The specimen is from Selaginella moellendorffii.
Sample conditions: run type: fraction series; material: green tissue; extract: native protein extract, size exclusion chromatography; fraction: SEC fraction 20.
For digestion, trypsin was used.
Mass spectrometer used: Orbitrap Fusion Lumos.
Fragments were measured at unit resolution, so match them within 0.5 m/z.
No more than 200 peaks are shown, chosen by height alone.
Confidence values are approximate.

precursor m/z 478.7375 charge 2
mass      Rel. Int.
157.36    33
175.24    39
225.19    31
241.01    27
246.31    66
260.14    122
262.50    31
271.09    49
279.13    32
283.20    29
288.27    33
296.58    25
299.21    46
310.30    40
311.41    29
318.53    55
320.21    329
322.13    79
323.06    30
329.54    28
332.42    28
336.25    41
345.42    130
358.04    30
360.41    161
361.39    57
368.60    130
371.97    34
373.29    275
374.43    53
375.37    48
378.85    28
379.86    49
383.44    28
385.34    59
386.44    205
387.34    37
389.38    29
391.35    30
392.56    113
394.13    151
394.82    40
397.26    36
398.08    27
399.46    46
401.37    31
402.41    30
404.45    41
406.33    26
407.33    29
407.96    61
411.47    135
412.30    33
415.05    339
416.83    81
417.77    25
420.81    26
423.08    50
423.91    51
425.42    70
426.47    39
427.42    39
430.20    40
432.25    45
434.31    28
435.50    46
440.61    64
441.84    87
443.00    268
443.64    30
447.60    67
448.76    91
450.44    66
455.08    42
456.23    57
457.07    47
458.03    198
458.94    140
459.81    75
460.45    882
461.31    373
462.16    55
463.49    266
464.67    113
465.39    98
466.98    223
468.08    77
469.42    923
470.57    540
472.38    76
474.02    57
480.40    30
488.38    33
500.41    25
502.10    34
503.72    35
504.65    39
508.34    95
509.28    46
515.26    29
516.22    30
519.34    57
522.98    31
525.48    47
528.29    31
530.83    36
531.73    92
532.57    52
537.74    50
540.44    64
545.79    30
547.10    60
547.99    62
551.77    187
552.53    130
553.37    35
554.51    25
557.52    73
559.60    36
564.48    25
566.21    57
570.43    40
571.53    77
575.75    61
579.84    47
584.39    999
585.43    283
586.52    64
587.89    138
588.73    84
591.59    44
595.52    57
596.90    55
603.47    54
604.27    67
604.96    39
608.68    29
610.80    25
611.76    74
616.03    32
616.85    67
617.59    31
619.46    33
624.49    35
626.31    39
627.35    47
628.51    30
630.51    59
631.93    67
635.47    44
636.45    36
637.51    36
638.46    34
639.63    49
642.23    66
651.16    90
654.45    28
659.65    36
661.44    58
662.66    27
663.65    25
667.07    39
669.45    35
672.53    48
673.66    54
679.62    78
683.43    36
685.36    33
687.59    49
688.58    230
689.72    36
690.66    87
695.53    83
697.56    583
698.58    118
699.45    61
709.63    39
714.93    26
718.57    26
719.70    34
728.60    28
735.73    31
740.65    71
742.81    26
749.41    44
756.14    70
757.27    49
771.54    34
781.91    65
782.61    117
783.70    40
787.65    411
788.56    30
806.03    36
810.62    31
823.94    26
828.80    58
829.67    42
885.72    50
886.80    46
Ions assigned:
  175.24 y(1)
  260.14 b(3)
  373.29 b(4)
  374.43 b(4)+i
  415.05 y(6)²⁺
  469.42 y(3)
  584.39 y(4)
  585.43 y(4)+i
  697.56 y(5)
  698.58 y(5)+i
  782.61 b(7)
  783.70 b(7)+i
Rank 1: AGMIDFFR (firm, 99%)
Chemical formula: C44H65N11O11S
Matched intensity: 23%
Neutral mass: 955.460 Da
Order taken from the database: A1-G2